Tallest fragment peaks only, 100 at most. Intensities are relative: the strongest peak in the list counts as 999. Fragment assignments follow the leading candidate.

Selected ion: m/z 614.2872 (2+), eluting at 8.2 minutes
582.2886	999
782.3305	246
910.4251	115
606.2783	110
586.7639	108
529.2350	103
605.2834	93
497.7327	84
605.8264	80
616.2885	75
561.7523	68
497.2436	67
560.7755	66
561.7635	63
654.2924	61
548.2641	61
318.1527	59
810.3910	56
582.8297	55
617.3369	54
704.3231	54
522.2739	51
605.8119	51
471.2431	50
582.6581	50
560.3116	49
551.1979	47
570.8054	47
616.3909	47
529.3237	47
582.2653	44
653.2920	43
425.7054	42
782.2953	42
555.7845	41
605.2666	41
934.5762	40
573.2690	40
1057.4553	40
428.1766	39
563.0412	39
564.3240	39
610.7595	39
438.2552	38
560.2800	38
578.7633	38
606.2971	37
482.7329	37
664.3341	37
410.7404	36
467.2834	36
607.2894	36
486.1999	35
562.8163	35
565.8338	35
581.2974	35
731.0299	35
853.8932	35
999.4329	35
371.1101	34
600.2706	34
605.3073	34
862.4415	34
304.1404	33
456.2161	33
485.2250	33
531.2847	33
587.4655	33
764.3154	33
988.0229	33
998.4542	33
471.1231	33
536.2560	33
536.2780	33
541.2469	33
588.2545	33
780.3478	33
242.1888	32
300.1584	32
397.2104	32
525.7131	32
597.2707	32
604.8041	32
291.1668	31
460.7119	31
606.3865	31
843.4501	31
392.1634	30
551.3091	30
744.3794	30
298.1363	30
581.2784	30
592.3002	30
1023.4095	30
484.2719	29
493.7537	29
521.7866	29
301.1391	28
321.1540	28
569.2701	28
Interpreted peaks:
y5 653.2920
y6 +E 782.3305
y7 +K 910.4251
y8 +M(ox) 1057.4553
y8^2 529.2350
b3 +GLM(ox) 318.1527
b6 +KEQ(deam) 704.3231
y6-H2O 764.3154
prec-CH4SO^2 582.2886
prec-H2O^2 605.2834
Shortlist:
1. GLM(ox)KEQ(deam)YEGR (tentative)
Precursor neutral mass: 1226.560 Da

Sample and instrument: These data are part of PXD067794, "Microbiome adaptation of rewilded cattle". Organism(s): Bos taurus. The study examines the gut microbiome of a herd of rewilded cattle foraging on forest plants, grasses and seaweeds, using metagenomics, metaproteomics and plant DNA sequencing. Faecal samples from one collection period were analysed by metaproteomics to see which forages are digested and how microbial functions look. Experimental condition: material: feces; setting: rewilded free-ranging herd, forest and coastal foraging; extract: microbial cell protein, in-gel tryptic digest. Digestion enzyme: trypsin. Data were collected on timsTOF Pro.